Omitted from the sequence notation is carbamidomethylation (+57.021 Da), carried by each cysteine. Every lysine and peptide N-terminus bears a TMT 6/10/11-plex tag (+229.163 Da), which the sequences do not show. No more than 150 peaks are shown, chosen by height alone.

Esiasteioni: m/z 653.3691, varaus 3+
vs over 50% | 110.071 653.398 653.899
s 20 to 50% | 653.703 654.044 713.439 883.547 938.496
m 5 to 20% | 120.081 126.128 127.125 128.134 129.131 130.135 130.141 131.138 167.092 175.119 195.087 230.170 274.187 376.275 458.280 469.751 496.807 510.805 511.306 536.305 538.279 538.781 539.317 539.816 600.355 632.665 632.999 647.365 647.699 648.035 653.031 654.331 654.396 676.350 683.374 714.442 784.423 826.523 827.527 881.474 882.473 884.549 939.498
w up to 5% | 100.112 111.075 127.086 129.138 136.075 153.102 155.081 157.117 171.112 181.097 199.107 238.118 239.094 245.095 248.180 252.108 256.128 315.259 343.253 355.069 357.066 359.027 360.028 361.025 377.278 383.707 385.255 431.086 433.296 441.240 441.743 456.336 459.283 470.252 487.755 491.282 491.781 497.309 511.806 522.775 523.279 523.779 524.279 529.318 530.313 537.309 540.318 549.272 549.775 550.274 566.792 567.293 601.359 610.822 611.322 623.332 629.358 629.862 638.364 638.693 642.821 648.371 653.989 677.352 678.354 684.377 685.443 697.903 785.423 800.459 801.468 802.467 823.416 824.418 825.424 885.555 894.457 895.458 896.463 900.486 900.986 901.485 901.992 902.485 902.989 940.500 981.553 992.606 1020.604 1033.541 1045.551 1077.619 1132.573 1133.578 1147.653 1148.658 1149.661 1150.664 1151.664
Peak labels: y1 at 376.275 | y2 at 536.305 | y3 at 683.374 | y4 at 784.423 | y5 at 881.474 | y5++ at 441.240 | y6 at 938.496 | y6++ at 469.751 | y7++ at 538.279 | y8 at 1132.573 | y8++ at 566.792 | y9++ at 623.332 | b1 at 343.253 | b2 at 458.280 | b3 at 529.318 | b4 at 600.355 | b5 at 713.439 | b6 at 826.523 | b7 at 883.547 | b8 at 1020.604 | b8++ at 510.805 | b9 at 1077.619 | b9++ at 539.317 | b11++ at 638.364 | y4-H2O++ at 383.707 | b9-H2O++ at 530.313 | b11-H2O++ at 629.358 | a1 at 315.259 | a5 at 685.443 | a8 at 992.606 | prec-H2O+++ at 647.365 | internal GP-CO at 127.086 | internal GP at 155.081 | internal GH-CO at 167.092 | internal IG at 171.112 | internal PT-H2O at 181.097 | internal GH at 195.087 | internal PT at 199.107 | internal GPT-H2O at 238.118 | internal GHG at 252.108 | internal GPT at 256.128 | H immonium at 110.071 | F immonium at 120.081 | tag ion at 230.170 | tag reporter at 126.128 | tag reporter at 127.125 | tag reporter at 128.134 | tag reporter at 129.131 | tag reporter at 129.138 | tag reporter at 130.135 | tag reporter at 130.141 | tag reporter at 131.138 | H immonium isotope at 111.075 | y1 isotope at 377.278 | y5++ isotope at 441.743 | b2 isotope at 459.283 | y6++ isotope at 470.252 | b8++ isotope at 511.306 | b8++ 2nd isotope at 511.806 | y2 isotope at 537.309 | y7++ isotope at 538.781 | b9++ isotope at 539.816 | b9++ 2nd isotope at 540.318 | y8++ isotope at 567.293 | b4 isotope at 601.359 | b11-H2O++ isotope at 629.862 | prec-H2O+++ isotope at 647.699 | prec-H2O+++ 2nd isotope at 648.035 | prec-H2O+++ 3rd isotope at 648.371 | y3 isotope at 684.377 | b5 isotope at 714.442 | y4 isotope at 785.423 | b6 isotope at 827.527 | y5 isotope at 882.473 | b7 isotope at 884.549 | b7 2nd isotope at 885.555 | y6 isotope at 939.498 | y6 2nd isotope at 940.500 | y8 isotope at 1133.578
Sequence: LN(deam)AALIGHGPTFCK
Estimated probability: 99%
Alternative assignments: none close
Theoretical neutral mass: 1957.0861 Da; Precursor error: -0.3 ppm; Share of listed intensity explained: 57%; Bonds covered: 13 of 13; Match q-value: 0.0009; Neutral mass: 1957.085 Da; Order not shown by the fragments: none

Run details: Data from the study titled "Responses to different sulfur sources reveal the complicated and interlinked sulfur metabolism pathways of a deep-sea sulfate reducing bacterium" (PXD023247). Material from Oceanidesulfovibrio marinus was analysed. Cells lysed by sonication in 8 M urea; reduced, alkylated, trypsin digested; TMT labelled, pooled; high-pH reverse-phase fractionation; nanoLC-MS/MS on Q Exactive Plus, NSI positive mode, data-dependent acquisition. The sample: run type: fraction series; strain: CS1; material: cells. The enzyme used for digestion was trypsin. Instrument and fragmentation method: Q Exactive Plus, HCD.